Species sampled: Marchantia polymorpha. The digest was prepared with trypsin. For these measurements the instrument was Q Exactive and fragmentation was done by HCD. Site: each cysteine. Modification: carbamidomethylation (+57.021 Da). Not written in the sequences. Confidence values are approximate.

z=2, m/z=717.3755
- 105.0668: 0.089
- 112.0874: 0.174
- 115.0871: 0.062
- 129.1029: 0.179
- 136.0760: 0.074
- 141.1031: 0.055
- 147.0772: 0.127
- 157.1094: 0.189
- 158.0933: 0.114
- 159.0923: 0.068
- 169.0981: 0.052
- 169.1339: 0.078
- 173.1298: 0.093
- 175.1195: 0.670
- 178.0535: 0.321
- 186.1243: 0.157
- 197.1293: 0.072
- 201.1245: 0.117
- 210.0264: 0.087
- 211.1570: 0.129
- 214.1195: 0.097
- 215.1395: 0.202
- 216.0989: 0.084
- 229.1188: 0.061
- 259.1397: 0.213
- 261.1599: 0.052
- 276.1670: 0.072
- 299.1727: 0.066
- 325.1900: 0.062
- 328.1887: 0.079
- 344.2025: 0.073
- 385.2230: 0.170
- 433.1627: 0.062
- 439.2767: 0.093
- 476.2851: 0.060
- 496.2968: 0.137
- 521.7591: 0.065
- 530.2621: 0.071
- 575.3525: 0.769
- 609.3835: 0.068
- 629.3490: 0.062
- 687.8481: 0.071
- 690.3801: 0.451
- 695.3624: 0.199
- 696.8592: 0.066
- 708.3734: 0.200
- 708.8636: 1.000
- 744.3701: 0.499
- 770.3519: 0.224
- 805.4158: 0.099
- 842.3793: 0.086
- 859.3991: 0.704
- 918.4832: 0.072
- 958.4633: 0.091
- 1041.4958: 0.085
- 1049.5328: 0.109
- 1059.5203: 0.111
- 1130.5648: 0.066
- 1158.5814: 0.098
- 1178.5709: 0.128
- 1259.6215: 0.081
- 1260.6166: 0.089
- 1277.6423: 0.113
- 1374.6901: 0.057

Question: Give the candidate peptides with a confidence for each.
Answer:
1) RVEMLDDVTVTR (99%)

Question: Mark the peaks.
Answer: y(1) at 175.1195, y(2) at 276.1670, y(4) at 476.2851, y(5) at 575.3525, y(6) at 690.3801, y(7) at 805.4158, y(8) at 918.4832, y(9) at 1049.5328, y(10) at 1178.5709, y(11) at 1277.6423, b(3) at 385.2230, b(5) at 629.3490, b(6) at 744.3701, b(7) at 859.3991, b(8) at 958.4633, b(9) at 1059.5203, b(9)²⁺ at 530.2621, b(10) at 1158.5814, b(11) at 1259.6215, y(1)-H2O at 157.1094, y(1)-NH3 at 158.0933, y(2)-NH3 at 259.1397, y(11)-NH3 at 1260.6166, b(7)-NH3 at 842.3793, b(9)-H2O at 1041.4958, p-H2O²⁺ at 708.3734, p-NH3²⁺ at 708.8636, int VT-CO at 173.1298, int VT at 201.1245, int VE at 229.1188, imm R-NH3 at 112.0874

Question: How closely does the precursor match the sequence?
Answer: Calc. m/z 717.3745, error +1.4 ppm.

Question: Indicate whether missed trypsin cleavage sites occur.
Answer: 1, C-terminal to R1.

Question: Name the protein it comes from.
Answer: Large ribosomal subunit protein uL6 alpha-beta domain-containing protein (AXG93_1913s1940, A0A176WLA8), residues 126 to 137.

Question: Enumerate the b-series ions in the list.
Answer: b3, b5, b6, b7, b8, b9, b10 and b11.